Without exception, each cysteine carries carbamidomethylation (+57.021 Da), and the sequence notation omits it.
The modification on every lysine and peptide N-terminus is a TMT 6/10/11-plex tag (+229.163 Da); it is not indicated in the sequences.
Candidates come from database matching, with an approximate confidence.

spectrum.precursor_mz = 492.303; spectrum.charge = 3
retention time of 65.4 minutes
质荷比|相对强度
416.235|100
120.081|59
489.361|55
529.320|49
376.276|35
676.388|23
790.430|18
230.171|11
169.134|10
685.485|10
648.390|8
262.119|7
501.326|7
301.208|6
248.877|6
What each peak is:
376.276: y1
489.361: y2
685.485: y4
301.208: b1
416.235: b2
529.320: b3
676.388: b4
790.430: b5
501.326: a3
648.390: a4
262.119: internal FN
120.081: imm(F)
230.171: tag ion
Best match: ADIFNPVIK, very strong
Molecular formula: C64[13C]8H117N13[15N]2O17
Backbone bonds with an ion: 7 of 8
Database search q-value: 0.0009
Measured neutral mass: 1473.887 Da
Cleavage: one end was not made by the enzyme

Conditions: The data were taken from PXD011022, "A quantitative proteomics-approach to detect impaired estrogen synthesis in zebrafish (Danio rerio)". The analysed material came from Danio rerio. Conditions of this sample: material: liver; time: 21 days exposure. For digestion, trypsin was used. Instrument: Q Exactive.